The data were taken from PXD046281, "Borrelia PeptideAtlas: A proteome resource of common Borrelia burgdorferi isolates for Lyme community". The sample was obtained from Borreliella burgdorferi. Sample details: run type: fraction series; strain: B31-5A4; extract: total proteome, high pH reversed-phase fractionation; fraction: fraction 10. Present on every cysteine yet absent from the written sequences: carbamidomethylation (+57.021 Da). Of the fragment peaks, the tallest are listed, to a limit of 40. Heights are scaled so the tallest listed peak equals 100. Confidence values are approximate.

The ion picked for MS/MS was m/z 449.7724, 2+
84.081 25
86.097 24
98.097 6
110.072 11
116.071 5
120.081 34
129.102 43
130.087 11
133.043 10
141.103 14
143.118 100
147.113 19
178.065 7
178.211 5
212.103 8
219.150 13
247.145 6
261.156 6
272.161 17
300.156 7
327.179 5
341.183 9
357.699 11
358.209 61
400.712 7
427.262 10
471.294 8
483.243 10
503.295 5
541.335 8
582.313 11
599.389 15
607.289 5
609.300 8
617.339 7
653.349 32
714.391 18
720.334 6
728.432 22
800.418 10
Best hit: (ac)-KKEIPNK
Certainty: 95%
Close rivals: -
Theoretical neutral mass: 897.5284 Da
Error: +2.1 ppm
Matched intensity: 54%
Bond coverage: 5 of 6
Fragment assignments:
a1	143.118
y3	358.209
y1-H2O	129.102
Imm-K-NH3	84.081
Imm-L/I	86.097
y6	728.432
y1	147.113
y1-NH3	130.087
y3-NH3	341.183
int. PN	212.103
b4	541.335
y4	471.294
y2	261.156